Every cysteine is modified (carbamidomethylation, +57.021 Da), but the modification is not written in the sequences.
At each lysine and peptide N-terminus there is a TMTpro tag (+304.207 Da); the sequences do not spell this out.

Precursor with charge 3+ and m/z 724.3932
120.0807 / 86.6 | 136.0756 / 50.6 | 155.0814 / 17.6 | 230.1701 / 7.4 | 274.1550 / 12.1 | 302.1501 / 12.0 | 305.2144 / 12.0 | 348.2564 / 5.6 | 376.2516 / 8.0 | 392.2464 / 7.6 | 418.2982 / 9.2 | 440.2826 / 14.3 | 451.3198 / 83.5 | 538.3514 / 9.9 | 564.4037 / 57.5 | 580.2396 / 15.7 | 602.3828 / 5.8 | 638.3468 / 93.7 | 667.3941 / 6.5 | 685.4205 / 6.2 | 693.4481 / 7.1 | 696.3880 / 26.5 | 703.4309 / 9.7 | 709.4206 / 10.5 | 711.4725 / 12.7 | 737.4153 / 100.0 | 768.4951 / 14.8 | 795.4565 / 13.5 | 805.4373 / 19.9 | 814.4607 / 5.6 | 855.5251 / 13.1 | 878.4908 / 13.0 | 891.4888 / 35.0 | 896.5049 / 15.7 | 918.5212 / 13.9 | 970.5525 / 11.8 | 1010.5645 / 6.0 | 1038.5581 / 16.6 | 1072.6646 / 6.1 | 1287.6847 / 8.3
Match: AFDVPGFYDSGFLK
Confidence: 0.99
Elemental formula: C92[13C]14H153N17[15N]4O27; Error: -0.8 ppm; Cleavages seen: 11 of 13; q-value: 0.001; Cleavage: one end was not made by the enzyme; Order taken from the database: F2-D3, P5-G6
Fragment assignments:
  451.3198 y1
  564.4037 y2
  711.4725 y3
  768.4951 y4
  855.5251 y5
  970.5525 y6
  376.2516 b1
  638.3468 b3
  737.4153 b4
  891.4888 b6
  1038.5581 b7
  348.2564 a1
  709.4206 a4
  1010.5645 a7
  155.0814 internal PG
  302.1501 internal PGF
  580.2396 internal PGFYD
  120.0807 F immonium
  136.0756 Y immonium
  305.2144 cleaved tag

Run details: Sample species: Rattus norvegicus. Recorded for this sample: material: hippocampus; time: aged (70 weeks old at start); tmt mix: ethanol gavage and water gavage rats; fraction: 11. Digestion enzyme: trypsin. Acquired on Q Exactive HF.